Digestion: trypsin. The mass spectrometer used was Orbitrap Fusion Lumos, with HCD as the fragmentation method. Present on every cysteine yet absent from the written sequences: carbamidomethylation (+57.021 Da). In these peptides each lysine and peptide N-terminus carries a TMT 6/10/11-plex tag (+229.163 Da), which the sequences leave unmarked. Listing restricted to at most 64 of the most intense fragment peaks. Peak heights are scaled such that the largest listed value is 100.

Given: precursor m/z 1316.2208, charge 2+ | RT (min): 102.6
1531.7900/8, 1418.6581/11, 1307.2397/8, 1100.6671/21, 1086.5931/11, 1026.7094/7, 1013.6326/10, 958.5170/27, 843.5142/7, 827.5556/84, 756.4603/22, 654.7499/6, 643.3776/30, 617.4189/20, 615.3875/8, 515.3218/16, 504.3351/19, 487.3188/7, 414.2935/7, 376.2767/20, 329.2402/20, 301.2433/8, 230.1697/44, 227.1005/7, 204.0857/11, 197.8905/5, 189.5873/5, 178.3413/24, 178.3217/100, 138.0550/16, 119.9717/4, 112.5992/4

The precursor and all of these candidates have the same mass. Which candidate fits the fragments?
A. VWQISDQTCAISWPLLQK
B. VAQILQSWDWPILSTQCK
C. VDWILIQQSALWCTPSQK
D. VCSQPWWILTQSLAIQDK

A - VWQISDQTCAISWPLLQK.

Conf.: 0.99
Explained peaks: [(230.1697, "whole tag"), (301.2433, "a(1)"), (329.2402, "b(1)"), (376.2767, "y(1)"), (487.3188, "a(2)"), (504.3351, "y(2)"), (515.3218, "b(2)"), (615.3875, "a(3)"), (617.4189, "y(3)"), (643.3776, "b(3)"), (756.4603, "b(4)"), (827.5556, "y(5)"), (958.5170, "b(6)"), (1013.6326, "y(6)"), (1100.6671, "y(7)"), (1531.7900, "b(11)")]